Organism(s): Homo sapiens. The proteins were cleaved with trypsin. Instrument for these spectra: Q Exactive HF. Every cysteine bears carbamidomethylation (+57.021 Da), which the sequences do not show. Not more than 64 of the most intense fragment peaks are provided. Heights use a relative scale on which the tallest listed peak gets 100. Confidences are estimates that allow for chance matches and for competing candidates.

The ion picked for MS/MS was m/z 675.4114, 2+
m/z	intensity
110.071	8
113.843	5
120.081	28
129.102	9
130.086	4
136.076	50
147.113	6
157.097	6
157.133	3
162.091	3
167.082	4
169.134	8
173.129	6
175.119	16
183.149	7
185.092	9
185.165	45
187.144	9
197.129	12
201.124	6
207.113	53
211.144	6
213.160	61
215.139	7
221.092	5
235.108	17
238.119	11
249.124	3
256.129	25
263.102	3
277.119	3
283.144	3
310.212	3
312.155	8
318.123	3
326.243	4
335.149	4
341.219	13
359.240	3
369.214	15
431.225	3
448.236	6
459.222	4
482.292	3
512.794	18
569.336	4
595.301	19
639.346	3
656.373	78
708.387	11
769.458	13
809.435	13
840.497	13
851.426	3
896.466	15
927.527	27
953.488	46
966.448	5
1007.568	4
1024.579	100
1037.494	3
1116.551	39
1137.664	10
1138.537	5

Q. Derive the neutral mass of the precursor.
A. A neutral mass of 1348.808 Da follows from (m/z − 1.00728) × 2.

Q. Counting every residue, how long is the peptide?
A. 13 residues in total.

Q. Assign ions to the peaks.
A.
1024.579,y(10)
656.373,y(6)
213.160,b(2)
185.165,a(2)
927.527,y(9)
256.129,PSA internal
512.794,y(10)²⁺
175.119,y(1)
369.214,LPSA internal
840.497,y(8)
769.458,y(7)
238.119,PSA-H2O internal
1137.664,y(11)
185.092,PS internal
183.149,LP-CO internal
211.144,LP internal
157.097,PS-CO internal
167.082,PS-H2O internal
326.243,b(3)
569.336,y(11)²⁺
639.346,y(6)-NH3
310.212,VLP internal
359.240,y(3)

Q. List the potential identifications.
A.
#1 LVLPSALPAELAR	99%

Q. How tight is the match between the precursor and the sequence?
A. The computed m/z is 675.4112; the error is therefore +0.3 ppm.

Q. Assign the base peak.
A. You are looking at y(10) at m/z 1024.579, which corresponds to the last 10 residues (PSALPAELAR), charge 1+.